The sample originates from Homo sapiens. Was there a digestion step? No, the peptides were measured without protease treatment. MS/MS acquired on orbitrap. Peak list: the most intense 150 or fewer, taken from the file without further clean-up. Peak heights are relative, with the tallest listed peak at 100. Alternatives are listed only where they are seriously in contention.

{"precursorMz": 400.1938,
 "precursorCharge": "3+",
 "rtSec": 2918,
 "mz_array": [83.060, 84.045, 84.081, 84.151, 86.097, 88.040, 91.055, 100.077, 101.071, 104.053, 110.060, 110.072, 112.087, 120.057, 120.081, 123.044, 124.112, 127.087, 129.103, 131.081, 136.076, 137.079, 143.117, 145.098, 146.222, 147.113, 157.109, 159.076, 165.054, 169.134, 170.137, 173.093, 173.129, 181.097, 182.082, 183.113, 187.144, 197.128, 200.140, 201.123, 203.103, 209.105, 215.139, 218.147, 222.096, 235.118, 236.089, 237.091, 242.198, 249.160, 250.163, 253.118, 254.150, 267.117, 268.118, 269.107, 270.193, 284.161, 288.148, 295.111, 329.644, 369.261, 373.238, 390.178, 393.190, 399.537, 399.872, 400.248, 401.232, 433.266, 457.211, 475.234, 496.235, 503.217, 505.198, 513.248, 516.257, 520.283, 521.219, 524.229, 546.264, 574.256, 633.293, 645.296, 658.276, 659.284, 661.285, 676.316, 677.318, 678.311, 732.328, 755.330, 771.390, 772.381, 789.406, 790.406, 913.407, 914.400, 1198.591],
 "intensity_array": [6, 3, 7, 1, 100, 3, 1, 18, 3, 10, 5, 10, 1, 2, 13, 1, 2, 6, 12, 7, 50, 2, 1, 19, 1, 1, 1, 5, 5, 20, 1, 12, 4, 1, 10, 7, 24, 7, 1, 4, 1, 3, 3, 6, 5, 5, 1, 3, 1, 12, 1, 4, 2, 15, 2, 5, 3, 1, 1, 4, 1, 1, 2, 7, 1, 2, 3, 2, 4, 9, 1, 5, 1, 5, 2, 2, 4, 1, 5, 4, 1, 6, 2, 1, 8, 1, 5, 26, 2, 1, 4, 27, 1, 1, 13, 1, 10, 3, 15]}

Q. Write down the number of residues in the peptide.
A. Peptide length = 11 residues.

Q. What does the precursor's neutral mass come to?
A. Applying (m/z − 1.00728) × 3 yields 1197.560 Da.

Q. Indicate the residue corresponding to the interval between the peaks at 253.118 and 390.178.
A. The separation is 137.060, consistent with histidine (H) at residue mass 137.059.

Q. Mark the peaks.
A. 182.082 is y1 +Y; 253.118 is y2 +A; 390.178 is y3 +H; 521.219 is y4 +M; 658.276 is y5 +H; 329.644 is y5²⁺; 755.330 is y6 +P; 913.407 is y8 +SA; 457.211 is y8²⁺; 173.093 is b2 +AT; 145.098 is a2; 131.081 is internal SA-CO; 159.076 is internal SA; 173.129 is internal IS-CO; 183.113 is internal IS-H2O; 187.144 is internal TI-CO; 197.128 is internal TI-H2O; 201.123 is internal IS; 209.105 is internal HA; 215.139 is internal TI; 235.118 is internal PH; 269.107 is internal HM; 393.190 is internal SAPH; 503.217 is internal PHMH; 574.256 is internal PHMHA; 86.097 is immonium L/I; 104.053 is immonium M; 110.072 is immonium H; 136.076 is immonium Y; 137.079 is immonium Y+i; 659.284 is y5+i

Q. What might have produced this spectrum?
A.
1. ATISAPHMHAY, 0.99

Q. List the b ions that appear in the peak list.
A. b2.

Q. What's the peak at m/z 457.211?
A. m/z 457.211 is due to y8²⁺, that is, the last 8 residues (SAPHMHAY), charge 2+.